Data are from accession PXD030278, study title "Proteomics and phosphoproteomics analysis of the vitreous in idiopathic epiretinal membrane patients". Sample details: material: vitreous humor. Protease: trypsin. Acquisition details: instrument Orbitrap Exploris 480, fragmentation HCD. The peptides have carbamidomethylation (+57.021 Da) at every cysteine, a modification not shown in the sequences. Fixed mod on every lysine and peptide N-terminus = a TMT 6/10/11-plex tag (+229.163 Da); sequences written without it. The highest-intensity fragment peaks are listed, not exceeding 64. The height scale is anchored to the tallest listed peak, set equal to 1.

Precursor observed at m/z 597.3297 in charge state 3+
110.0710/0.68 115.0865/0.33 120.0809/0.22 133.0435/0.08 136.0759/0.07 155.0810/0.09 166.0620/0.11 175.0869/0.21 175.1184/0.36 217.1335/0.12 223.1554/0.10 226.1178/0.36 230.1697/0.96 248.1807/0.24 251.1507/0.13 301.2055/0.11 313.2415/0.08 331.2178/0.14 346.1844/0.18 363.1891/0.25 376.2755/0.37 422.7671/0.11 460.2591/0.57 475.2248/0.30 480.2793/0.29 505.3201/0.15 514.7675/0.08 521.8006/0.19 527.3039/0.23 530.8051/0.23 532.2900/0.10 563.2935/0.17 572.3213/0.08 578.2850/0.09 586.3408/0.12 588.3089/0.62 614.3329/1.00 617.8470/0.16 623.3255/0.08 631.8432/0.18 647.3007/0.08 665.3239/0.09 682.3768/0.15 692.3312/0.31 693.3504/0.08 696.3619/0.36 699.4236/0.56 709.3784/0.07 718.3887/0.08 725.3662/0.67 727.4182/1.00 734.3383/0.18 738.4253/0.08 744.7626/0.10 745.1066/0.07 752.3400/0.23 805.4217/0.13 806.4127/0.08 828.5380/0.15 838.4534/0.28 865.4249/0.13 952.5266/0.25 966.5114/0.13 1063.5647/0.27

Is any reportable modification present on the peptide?
No, nothing to report.

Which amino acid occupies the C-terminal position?
Arginine (R)

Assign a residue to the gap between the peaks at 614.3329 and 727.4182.
The two peaks differ by 113.0853; this matches leucine or isoleucine (L/I), residue mass 113.0841.

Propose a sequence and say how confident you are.
TEPGLPQIHLEGNR
Est. probability: 0.99
Close rivals: none close

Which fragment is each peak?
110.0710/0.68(imm(H)) 115.0865/0.33(?) 120.0809/0.22(?) 133.0435/0.08(?) 136.0759/0.07(?) 155.0810/0.09(int PG) 166.0620/0.11(?) 175.0869/0.21(?) 175.1184/0.36(y(1)) 217.1335/0.12(?) 223.1554/0.10(int IH-CO) 226.1178/0.36(int PQ) 230.1697/0.96(whole tag) 248.1807/0.24(?) 251.1507/0.13(int IH) 301.2055/0.11(?) 313.2415/0.08(?) 331.2178/0.14(b(1)) 346.1844/0.18(y(3)) 363.1891/0.25(y(6)++) 376.2755/0.37(?) 422.7671/0.11(?) 460.2591/0.57(b(2)) 475.2248/0.30(y(4)) 480.2793/0.29(?) 505.3201/0.15(?) 514.7675/0.08(?) 521.8006/0.19(?) 527.3039/0.23(?) 530.8051/0.23(?) 532.2900/0.10(y(9)++) 563.2935/0.17(?) 572.3213/0.08(?) 578.2850/0.09(?) 586.3408/0.12(a(4)) 588.3089/0.62(y(5)) 614.3329/1.00(b(4)) 617.8470/0.16(?) 623.3255/0.08(?) 631.8432/0.18(?) 647.3007/0.08(?) 665.3239/0.09(?) 682.3768/0.15(?) 692.3312/0.31(?) 693.3504/0.08(?) 696.3619/0.36(?) 699.4236/0.56(a(5)) 709.3784/0.07(?) 718.3887/0.08(int PQIHLE) 725.3662/0.67(y(6)) 727.4182/1.00(b(5)) 734.3383/0.18(?) 738.4253/0.08(?) 744.7626/0.10(?) 745.1066/0.07(?) 752.3400/0.23(?) 805.4217/0.13(?) 806.4127/0.08(?) 828.5380/0.15(?) 838.4534/0.28(y(7)) 865.4249/0.13(?) 952.5266/0.25(b(7)) 966.5114/0.13(y(8)) 1063.5647/0.27(y(9))

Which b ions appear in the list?
b1, b2, b4, b5 and b7.

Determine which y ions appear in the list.
y1, y3, y4, y5, y6, y7, y8 and y9.

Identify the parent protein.
Protein sidekick-1 (SDK1, Q7Z5N4), residues 108 to 121.

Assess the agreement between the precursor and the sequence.
That is an error of -0.7 ppm, since the calculated m/z is 597.3301.